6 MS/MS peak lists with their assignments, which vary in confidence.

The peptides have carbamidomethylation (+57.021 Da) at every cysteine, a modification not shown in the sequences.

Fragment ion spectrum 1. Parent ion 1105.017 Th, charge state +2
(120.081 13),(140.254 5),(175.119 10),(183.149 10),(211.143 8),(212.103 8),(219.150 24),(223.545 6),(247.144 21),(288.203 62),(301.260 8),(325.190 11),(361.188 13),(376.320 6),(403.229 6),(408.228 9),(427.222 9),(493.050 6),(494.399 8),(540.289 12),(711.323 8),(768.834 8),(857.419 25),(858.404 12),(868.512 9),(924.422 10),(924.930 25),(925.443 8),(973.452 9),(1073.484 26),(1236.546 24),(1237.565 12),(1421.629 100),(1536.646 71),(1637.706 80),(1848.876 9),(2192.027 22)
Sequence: FVNPITN[+0.9840]GQYTDSTEHDIR as its M+1 isotope (90%)
Annotation: y12 = 1421.629, y14 = 1637.706, y13 = 1536.646, y2 = 288.203, y9 = 1073.484, y7 = 857.419, y16(2+) iso1 = 924.930, y10 = 1236.546, a2 = 219.150, b2 = 247.144, b3 = 361.188, immonium F = 120.081, y4 = 540.289, int PI-28 = 183.149, y1 = 175.119, y16(2+) = 924.422, y13(2+) = 768.834, int PI = 211.143, y12(2+) = 711.323, int NP = 212.103, y3 = 403.229

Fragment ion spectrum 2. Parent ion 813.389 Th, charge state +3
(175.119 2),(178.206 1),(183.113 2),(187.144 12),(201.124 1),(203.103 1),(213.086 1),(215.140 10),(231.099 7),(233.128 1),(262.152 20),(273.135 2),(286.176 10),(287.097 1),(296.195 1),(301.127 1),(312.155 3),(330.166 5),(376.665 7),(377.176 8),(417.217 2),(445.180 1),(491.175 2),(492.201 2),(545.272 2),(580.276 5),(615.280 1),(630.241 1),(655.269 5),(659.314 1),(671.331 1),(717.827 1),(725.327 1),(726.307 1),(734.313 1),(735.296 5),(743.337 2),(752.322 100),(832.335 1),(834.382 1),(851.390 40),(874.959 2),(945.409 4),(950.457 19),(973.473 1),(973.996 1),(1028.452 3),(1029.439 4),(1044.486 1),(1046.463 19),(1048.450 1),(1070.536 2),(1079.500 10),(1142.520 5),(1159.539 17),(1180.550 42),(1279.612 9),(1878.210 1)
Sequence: TIAMQNTN[+0.9840]GNIVTEVVPYDDSR (80%); alternatively TIAMQNTNGN[+0.9840]IVTEVVPYDDSR (5%)
Annotation (top candidate): y6 = 752.322, y10 = 1180.550, y7 = 851.390, y2 = 262.152, y8 = 950.457, b10 = 1046.463, b11 = 1159.539, a2 = 187.144, y9 = 1079.500, b2 = 215.140, b3 = 286.176, y11 = 1279.612, y3 = 377.176, int TE = 231.099, y6(2+) = 376.665, b11-17 = 1142.520, int VTE = 330.166, y5 = 655.269, y6-17 = 735.296, b10-17 = 1029.439, int VTE-18 = 312.155, b10-18 = 1028.452, b5 = 545.272, b4 = 417.217, y4 = 492.201, int PYDD = 491.175, y1 = 175.119, b7-17 = 743.337, int VT-18 = 183.113, b6 = 659.314, int VVP = 296.195, y6-18 = 734.313, int VT = 201.124, int TE-28 = 203.103, int TE-18 = 213.086, int N[+0.9840]GN = 287.097

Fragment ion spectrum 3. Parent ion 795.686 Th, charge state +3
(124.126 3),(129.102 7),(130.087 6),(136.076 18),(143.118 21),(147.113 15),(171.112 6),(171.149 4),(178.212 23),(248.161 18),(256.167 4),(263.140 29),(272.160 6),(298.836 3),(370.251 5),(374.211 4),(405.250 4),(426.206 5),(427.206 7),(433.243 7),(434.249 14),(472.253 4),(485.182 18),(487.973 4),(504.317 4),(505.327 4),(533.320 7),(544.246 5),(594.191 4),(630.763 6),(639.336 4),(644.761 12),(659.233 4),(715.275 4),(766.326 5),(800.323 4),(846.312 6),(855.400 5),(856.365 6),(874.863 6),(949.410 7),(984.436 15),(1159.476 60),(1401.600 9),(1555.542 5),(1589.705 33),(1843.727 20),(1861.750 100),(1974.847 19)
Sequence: GLTFAGPQSFDELESEDLYTK with a calcium ion in place of two protons (+37.947 Da); the site is not settled (90%)
Annotation: b17 = 1861.750, b11 = 1159.476, a2 = 143.118, b17-18 = 1843.727, b18 = 1974.847, immonium Y = 136.076, y2 = 248.161, y1 = 147.113, b13 = 1401.600, y1-18 = 129.102, int LTFA = 433.243, b3 = 272.160, b2 = 171.112, y1-17 = 130.087, y7 = 855.400, y5 = 639.336, b5-18 = 472.253

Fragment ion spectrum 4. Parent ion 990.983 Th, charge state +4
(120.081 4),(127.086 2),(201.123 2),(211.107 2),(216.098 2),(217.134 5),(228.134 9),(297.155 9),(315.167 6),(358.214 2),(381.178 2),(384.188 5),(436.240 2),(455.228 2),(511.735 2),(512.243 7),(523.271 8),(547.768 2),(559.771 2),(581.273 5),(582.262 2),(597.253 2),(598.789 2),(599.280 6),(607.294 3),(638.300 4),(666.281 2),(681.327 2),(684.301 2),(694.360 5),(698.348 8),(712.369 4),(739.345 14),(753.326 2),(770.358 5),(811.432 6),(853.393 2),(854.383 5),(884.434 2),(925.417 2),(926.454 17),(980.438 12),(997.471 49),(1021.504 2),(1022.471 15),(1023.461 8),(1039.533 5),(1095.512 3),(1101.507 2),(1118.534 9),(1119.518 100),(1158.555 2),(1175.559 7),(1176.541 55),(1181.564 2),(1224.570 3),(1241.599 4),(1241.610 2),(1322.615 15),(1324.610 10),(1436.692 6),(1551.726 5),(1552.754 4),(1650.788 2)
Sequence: VQSPTNAANNPFLSSAPAQSQSIVDLFGPPADTN[+0.9840]STTSK (90%)
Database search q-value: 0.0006
Annotation: y11 = 1119.518, y12 = 1176.541, b10 = 997.471, y10 = 1022.471, y7 = 739.345, b10-17 = 980.438, b3-18 = 297.155, b2 = 228.134, y5 = 523.271, b7 = 698.348, int PAQSQ = 512.243, y14 = 1436.692, b3 = 315.167, int PAQSQS = 599.280, y15 = 1551.726, int PTNA = 384.188, y8 = 854.383, b12 = 1241.599, immonium F = 120.081, y6 = 638.300, b12-17 = 1224.570, y9 = 925.417, y11-18 = 1101.507, int QS = 216.098, int PPADTN[+0.9840] = 597.253, y4 = 436.240, y16 = 1650.788, y23(2+) = 1181.564, y10(2+) = 511.735, b7-17 = 681.327, b2-17 = 211.107, int PFL = 358.214, int PTNAA = 455.228, int PPAD = 381.178, int LS = 201.123

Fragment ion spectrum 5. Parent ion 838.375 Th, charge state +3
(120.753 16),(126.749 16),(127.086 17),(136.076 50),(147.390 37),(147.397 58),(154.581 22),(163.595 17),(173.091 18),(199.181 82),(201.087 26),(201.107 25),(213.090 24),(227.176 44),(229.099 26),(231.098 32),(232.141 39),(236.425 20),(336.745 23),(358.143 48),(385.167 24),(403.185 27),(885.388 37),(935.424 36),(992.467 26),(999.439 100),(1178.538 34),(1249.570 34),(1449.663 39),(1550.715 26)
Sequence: ATTEVPMEYTQYVNSM[+15.9949]QQYGR as its M+1 isotope (90%)
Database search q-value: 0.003
Annotation: y8 = 999.439, immonium Y = 136.076, int PME = 358.143, y2 = 232.141, y7 = 885.388, b4 = 403.185, b4-18 = 385.167, b2 = 173.091

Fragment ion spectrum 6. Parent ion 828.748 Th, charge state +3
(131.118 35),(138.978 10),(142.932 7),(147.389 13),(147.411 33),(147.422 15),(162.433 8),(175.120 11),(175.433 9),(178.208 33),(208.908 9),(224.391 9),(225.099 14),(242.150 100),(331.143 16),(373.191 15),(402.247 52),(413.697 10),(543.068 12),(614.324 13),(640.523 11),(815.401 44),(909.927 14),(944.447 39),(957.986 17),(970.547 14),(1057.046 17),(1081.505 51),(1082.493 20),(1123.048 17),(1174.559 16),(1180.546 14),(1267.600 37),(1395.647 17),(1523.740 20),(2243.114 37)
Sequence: IQMAQYLLQQSVHESNPN[+0.9840]LGGR (98%)
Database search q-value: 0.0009
Annotation: b2 = 242.150, y4 = 402.247, y10 = 1081.505, y8 = 815.401, y9 = 944.447, y20 = 2243.114, y12 = 1267.600, y14 = 1523.740, y13 = 1395.647, int QMA = 331.143, b3 = 373.191, y6 = 614.324, y1 = 175.120

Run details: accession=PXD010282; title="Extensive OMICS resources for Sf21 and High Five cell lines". Species listed for the study: Spodoptera frugiperda and Trichoplusia ni. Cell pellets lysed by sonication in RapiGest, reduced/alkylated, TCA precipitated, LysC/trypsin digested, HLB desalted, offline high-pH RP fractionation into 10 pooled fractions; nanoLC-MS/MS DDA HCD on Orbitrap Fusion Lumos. The protease used was trypsin. Processing: isotope clusters collapsed and converted to charge 1; other peaks left as measured.